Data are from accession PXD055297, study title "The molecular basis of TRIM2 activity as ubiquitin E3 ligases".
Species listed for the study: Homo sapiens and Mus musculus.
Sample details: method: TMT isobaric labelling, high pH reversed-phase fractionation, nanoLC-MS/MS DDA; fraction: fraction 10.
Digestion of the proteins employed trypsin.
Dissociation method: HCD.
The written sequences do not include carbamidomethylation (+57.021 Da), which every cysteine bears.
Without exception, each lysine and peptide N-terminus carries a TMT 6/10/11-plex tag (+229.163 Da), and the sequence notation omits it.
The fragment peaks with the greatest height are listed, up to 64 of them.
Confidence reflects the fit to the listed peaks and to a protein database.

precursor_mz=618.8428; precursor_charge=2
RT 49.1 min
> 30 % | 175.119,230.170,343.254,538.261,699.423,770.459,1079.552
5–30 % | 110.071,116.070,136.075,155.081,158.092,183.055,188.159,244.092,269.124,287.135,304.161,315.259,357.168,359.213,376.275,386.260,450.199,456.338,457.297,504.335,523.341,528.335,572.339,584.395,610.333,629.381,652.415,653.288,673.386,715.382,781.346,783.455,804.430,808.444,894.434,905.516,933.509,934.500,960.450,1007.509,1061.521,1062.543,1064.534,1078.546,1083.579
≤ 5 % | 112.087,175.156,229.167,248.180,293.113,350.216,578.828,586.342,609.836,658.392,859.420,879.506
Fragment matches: y1 +R = 175.119, y2 +E = 304.161, y4 +AY = 538.261, y5 +D = 653.288, y6 +Q = 781.346, y7 +L = 894.434, b1 +L = 343.254, b2 +L = 456.338, b3 +Q = 584.395, b4 +D = 699.423, b5 +A = 770.459, y1-17 = 158.092, y2-17 = 287.135, y3-17 = 450.199, a1 = 315.259, p-18^2 = 609.836, p-17^2 = 610.333, QD internal = 244.092, YE internal = 293.113, imm. R-17 = 112.087, imm. Y = 136.075, whole tag = 230.170
Ranking: {"LLQDAYER": "99%"}
Mods: only the fixed ones; Elemental formula: C52[13C]4H90N13[15N]O17; Monoisotopic mass: 1235.6713 Da; Share of listed intensity explained: 59%; Backbone bonds with an ion: 7 of 7; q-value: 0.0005; Precursor neutral mass: 1235.671 Da